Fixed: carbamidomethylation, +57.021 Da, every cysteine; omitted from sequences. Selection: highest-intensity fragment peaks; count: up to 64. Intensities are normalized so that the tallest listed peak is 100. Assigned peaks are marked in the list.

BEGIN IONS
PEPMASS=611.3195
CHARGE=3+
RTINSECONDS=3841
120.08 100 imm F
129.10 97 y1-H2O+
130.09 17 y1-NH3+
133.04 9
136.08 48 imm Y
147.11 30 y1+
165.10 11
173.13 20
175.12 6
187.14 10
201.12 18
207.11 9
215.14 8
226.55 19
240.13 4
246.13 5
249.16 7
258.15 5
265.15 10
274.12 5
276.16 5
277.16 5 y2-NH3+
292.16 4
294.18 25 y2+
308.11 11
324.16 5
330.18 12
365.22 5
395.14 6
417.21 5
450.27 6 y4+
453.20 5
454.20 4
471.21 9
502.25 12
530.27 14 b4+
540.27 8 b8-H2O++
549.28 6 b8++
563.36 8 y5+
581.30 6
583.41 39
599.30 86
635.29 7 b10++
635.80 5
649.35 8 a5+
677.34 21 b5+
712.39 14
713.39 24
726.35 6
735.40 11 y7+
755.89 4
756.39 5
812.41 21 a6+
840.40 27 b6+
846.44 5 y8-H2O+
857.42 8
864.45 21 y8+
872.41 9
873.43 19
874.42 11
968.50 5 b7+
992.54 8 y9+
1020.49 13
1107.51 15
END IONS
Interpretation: RPFEFYKEGDIGVFK [very strong, 99%]
Monoisotopic mass: 1830.9305 Da
Mass error: +3.4 ppm
Share of listed intensity explained: 50%
Bond coverage: 9 of 14
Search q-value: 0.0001
From protein: PDZ domain-containing protein (Ferpe_1159, H9UCL5)
Protein positions: 238-252
Measured neutral mass: 1830.937 Da
Probable co-eluting peptide: LSFCLPPEEK (2+), giving b2+ 201.12, y4+ 502.25, y5+ 599.30, y6+ 712.39, y7+ 872.41

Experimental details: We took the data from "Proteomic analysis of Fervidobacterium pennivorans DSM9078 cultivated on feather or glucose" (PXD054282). The sample derives from Fervidobacterium pennivorans DSM 9078. Cleavage enzyme: trypsin. Acquisition was done on Orbitrap Exploris 480.